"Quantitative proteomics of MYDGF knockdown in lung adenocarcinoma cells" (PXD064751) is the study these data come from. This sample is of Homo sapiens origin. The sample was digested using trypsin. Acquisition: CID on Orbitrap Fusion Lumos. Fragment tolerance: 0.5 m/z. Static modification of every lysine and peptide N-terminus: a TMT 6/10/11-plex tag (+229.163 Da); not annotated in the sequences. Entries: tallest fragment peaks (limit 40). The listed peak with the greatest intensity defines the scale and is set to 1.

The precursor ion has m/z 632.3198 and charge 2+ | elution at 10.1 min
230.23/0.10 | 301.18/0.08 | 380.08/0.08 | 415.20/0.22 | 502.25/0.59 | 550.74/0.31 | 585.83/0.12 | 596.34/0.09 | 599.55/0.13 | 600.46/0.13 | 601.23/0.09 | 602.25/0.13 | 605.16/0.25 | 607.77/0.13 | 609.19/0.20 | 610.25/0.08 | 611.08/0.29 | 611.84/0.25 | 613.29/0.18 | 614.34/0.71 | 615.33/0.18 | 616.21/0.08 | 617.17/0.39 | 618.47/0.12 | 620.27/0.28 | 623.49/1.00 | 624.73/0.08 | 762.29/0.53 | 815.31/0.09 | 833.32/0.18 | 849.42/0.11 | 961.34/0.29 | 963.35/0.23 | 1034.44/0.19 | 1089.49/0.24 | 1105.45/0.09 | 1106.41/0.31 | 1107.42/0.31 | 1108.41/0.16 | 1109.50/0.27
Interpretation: ANW[Dioxidation]EAQQR (confidence 0.85)
Mods: dioxidation on W3
Chemical formula: C50[13C]4H83N16[15N]O18
Intensity explained: 43%
Cleavages seen: 6 of 7
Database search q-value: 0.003
Measured neutral mass: 1262.625 Da
Residues the ladder does not order: W3-E4
Fragment annotation: 301.18 b1+ | 415.20 b2+ | 502.25 y4+ | 605.16 a3+ | 613.29 y5-H2O+ | 623.49 prec-H2O++ | 762.29 b4+ | 815.31 b5-H2O+ | 833.32 b5+ | 849.42 y6+ | 961.34 b6+ | 963.35 y7+ | 1089.49 b7+